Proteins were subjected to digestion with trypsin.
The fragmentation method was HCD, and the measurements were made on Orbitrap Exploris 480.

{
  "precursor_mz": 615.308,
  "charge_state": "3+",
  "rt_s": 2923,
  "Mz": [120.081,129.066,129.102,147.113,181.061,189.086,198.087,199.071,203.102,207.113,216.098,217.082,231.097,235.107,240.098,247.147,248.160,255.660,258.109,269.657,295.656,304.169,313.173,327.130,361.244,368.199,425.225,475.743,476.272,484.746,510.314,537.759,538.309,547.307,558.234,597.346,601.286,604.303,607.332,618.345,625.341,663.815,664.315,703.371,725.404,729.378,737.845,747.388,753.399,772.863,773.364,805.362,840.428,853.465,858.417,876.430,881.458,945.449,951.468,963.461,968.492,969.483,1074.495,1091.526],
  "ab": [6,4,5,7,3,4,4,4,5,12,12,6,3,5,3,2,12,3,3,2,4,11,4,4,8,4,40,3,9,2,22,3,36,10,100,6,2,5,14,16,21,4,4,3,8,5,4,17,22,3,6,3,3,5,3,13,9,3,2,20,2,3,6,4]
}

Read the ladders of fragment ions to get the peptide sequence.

Given a precursor m/z of 615.308 and a charge of 3+, the neutral mass equals 1842.902 Da.

y ladder, starting at 19.018 for water plus a proton, read from the C-terminus:
y1 147.113: +128.095 = K
y2 248.160: +101.047 = T
y3 361.244: +113.084 = L/I
y4 476.272: +115.028 = D
y5 547.307: +71.035 = A
y6 618.345: +71.038 = A
y7 747.388: +129.043 = a gap consistent with E
y8 876.430: +129.042 = E
y9 963.461: +87.031 = S
y10 1091.526: +128.065 = Q
Gap between the last y ion and the whole peptide (MH+): 752.38 = an open gap

Reading the b ions from the N-terminus, with a proton (1.007) as the start:
b(n) 425.225: +424.218 = an open gap
b(n) 538.309: +113.084 = L/I
b(n) 625.341: +87.032 = S
b(n) 753.399: +128.058 = Q
b(n) 881.458: +128.059 = Q
b(n) 968.492: +87.034 = S

Sequence with mass gaps: [424.218 Da]LSQQSE[129.043 Da]AADLTK. I and L are not distinguished.

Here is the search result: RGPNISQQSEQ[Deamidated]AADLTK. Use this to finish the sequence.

Gap 424.218 -> RGPN (424.218)
Gap 129.043 -> Q[Deamidated] (129.043)
The peptide's calculated mass is 1842.907 Da.

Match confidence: very high, 99%
Peak identities: 147.113 = y1; 248.160 = y2; 361.244 = y3; 476.272 = y4; 547.307 = y5; 618.345 = y6; 747.388 = y7; 876.430 = y8; 963.461 = y9; 1091.526 = y10; 425.225 = b4; 538.309 = b5; 269.657 = b5++; 625.341 = b6; 313.173 = b6++; 753.399 = b7; 881.458 = b8; 968.492 = b9; 484.746 = b9++; 129.102 = y1-H2O; 729.378 = y7-H2O; 858.417 = y8-H2O; 945.449 = y9-H2O; 1074.495 = y10-NH3; 601.286 = y11-H2O++; 607.332 = b6-H2O; 304.169 = b6-H2O++; 368.199 = b7-H2O++; 951.468 = b9-NH3; 475.743 = b9-H2O++; 510.314 = a5; 597.346 = a6; 725.404 = a7; 853.465 = a8; 189.086 = int SE-CO; 198.087 = int SQ-H2O; 199.071 = int SE-H2O; 216.098 = int SQ; 217.082 = int SE; 258.109 = int AAD